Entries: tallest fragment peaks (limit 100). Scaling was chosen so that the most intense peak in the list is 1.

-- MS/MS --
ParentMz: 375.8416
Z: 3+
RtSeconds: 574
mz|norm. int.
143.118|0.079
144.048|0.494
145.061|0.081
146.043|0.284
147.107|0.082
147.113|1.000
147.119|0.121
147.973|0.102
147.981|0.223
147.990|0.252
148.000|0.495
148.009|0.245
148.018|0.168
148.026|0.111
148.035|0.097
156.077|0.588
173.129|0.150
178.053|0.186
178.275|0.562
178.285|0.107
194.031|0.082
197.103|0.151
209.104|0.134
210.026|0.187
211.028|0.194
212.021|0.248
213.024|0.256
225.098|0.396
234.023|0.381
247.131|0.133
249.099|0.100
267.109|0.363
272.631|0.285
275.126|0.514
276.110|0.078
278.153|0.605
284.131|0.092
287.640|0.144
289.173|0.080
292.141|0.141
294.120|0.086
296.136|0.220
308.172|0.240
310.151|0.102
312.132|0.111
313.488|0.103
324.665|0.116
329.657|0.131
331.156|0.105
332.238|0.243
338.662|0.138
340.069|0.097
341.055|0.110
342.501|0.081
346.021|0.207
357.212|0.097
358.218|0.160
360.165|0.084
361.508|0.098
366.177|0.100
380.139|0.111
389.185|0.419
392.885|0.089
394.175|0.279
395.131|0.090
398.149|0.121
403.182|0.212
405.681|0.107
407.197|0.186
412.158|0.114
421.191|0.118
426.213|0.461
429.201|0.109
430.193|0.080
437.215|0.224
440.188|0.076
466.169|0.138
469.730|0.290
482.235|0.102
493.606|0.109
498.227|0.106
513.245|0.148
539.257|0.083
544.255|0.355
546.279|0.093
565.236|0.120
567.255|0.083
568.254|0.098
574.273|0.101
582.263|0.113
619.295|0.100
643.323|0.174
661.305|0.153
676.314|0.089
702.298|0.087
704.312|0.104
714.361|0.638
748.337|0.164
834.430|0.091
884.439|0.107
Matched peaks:
ion	m/z
y1	147.113
y6	714.361
y2	278.153
y7(2+)	426.213
y3-H2O	389.185
y4	544.255
y8(2+)	469.730
y4(2+)	272.631
int HAV	308.172
int AVHE	437.215
int SHA	296.136
y3	407.197
y5	643.323
y9(2+)	513.245
int HEM	398.149
b4	412.158
b6	582.263
int SSH	312.132
int HEM-H2O	380.139
y8(3+)	313.488
int VHE	366.177
int SSH-H2O	294.120
b7(2+)	360.165
y9(3+)	342.501
Best hit: (carb)-GSSHAVHEMK (likely, 80%)

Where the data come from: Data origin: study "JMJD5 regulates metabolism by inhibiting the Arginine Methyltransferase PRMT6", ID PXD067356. Organisms in this study: Homo sapiens and Mus musculus. Protein cleavage by trypsin. MS2 spectra: HCD, acquired on Orbitrap Fusion Lumos.